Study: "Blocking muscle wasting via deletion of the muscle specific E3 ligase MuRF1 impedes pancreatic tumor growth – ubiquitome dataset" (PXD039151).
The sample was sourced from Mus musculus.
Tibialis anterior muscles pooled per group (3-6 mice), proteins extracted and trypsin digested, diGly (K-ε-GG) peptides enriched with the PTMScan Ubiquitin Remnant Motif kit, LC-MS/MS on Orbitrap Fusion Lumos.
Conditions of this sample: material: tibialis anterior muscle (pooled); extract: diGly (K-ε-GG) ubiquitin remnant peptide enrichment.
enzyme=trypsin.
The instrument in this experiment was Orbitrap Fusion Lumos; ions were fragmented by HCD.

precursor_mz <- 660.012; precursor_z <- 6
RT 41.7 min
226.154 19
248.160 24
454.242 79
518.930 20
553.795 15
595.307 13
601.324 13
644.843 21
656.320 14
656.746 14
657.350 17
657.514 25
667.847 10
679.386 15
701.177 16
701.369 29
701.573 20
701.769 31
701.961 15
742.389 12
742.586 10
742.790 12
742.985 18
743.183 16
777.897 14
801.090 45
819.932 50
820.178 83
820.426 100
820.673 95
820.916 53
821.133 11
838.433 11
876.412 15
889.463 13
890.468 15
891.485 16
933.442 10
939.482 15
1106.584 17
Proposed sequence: RAPEPKPEFHVHEPGKLQFEVQKVDRPVDTSETK (60%); else other (40%)
Observed mass: 3954.028 Da
Explained peaks:
248.160,y2 +TK
939.482,y16++
801.090,y21+++
454.242,b4
679.386,b6 +PK
595.307,b10++
644.843,b11++ +V
777.897,b13++ +HE
518.930,b13+++
742.389,b19+++